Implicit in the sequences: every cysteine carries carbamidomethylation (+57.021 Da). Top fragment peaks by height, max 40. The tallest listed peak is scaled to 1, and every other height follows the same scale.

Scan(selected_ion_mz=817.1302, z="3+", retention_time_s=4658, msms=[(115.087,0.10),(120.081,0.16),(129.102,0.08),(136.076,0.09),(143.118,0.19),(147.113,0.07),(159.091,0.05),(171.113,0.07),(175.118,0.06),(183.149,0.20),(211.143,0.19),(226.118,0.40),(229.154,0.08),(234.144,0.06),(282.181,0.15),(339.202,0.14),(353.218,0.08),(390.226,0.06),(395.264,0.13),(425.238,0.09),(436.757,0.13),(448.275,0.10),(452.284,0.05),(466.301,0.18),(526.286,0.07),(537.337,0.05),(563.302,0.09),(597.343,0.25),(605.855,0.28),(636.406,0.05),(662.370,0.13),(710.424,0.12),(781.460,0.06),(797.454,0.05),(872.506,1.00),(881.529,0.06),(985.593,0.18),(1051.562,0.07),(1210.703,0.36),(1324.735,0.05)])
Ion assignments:
129.102  y1-H2O
143.118  a2
147.113  y1
171.113  b2
183.149  int. PL-CO
211.143  int. PL
226.118  int. PQ
234.144  y2
282.181  int. PLA
339.202  int. PQL
395.264  int. PLAL
425.238  int. PIVD
436.757  y8 2+
448.275  y4
452.284  b5
466.301  int. PLALA
526.286  int. PIVDT
563.302  y5
597.343  y11-NH3 2+
605.855  y11 2+
636.406  b7
662.370  y6
872.506  y8
985.593  y9
1210.703  y11
1324.735  y12
Possible peptides: {"AVPLALAMLSASNPQLPIVDTLSK": "near certain, 98%"}
PTMs: none | Chemical formula: C110H189N27O33S | Precursor mass error: +1.1 ppm | Intensity explained: 81% | Bond coverage: 12 of 23 | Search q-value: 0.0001 | From protein: 26S proteasome non-ATPase regulatory subunit 2 (LOC116287649, A0A6P8HCE6) | Protein positions: 681-704 | Neutral mass: 2448.369 Da

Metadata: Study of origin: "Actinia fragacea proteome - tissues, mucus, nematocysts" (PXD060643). Derived from Actinia fragacea. Sample conditions: material: nematocysts; extract: SDT buffer protein extract, trypsin digest. Digestion enzyme: trypsin. Spectra from Q Exactive HF.